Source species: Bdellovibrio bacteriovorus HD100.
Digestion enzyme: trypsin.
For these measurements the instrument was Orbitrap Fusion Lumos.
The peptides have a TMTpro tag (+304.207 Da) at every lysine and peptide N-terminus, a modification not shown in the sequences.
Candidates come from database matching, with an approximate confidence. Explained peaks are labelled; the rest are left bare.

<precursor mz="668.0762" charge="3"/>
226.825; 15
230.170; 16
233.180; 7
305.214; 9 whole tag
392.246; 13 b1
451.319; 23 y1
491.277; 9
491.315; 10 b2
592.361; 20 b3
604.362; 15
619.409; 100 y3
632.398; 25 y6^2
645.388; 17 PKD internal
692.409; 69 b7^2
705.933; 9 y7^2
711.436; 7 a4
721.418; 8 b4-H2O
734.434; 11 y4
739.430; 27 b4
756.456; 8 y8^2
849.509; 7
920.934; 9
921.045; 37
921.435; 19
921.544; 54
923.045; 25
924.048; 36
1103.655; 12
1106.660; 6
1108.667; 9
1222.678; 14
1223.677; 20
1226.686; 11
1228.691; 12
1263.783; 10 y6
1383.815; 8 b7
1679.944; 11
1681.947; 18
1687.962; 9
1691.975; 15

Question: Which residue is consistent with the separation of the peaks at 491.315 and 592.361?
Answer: The distance between the peaks is 101.046, which fits the residue mass of threonine (T), 101.048.

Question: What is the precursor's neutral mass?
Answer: Neutral mass = 3 × (m/z − 1.00728) = 2001.207 Da.

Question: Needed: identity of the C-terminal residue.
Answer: Lysine, i.e. K.

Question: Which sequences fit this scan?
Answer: {"SVTFPKDPAK": "99%"}